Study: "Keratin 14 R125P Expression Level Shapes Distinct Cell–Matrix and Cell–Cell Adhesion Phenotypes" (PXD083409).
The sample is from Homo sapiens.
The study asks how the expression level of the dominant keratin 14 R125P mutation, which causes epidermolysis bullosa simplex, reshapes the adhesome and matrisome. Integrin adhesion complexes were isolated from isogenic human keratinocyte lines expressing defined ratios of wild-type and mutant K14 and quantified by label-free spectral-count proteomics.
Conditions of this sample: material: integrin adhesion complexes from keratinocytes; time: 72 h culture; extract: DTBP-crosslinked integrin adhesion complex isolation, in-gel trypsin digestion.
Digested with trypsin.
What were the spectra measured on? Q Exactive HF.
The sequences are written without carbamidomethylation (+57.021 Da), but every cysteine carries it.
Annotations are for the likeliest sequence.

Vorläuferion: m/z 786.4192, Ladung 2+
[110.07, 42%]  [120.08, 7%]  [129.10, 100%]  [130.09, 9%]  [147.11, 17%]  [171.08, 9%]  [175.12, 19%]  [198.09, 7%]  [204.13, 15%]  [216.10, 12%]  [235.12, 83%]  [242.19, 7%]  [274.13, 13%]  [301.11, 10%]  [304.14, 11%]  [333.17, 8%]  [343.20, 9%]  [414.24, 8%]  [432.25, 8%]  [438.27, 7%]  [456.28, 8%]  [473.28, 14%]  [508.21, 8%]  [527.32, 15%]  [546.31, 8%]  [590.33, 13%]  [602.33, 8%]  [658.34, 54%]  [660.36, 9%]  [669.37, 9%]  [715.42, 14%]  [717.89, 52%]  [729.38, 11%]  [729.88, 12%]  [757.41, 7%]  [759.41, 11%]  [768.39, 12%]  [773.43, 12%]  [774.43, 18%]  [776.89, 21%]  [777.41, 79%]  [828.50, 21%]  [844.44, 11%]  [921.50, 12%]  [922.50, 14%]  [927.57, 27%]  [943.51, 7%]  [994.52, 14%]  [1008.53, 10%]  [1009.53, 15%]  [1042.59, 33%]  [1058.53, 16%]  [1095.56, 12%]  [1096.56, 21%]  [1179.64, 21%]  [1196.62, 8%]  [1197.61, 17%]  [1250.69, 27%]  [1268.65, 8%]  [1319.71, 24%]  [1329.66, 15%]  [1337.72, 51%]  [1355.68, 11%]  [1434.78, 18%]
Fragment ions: y1 (175.12); y5 (473.28); y6 (602.33); y7 (715.42); y8 (828.50); y9 (927.57); y10 (1042.59); y11 (1179.64); y11++ (590.33); y12 (1250.69); y13 (1337.72); y13++ (669.37); y14 (1434.78); y14++ (717.89); b2 (235.12); y13-H2O (1319.71); y13-H2O++ (660.36); b3-H2O (304.14); p-H2O++ (777.41); PSAHD internal (508.21); H immonium (110.07)
Interpretation: HPSAHDVILEGAGLR
Estimated probability: 99%
Chemical formula: C68H110N22O21; Explained intensity: 48%; Bond coverage: 11 of 14; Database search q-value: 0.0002; From protein: Laminin subunit gamma-2 (LAMC2, Q13753); Stretches of unproven order: G11-L14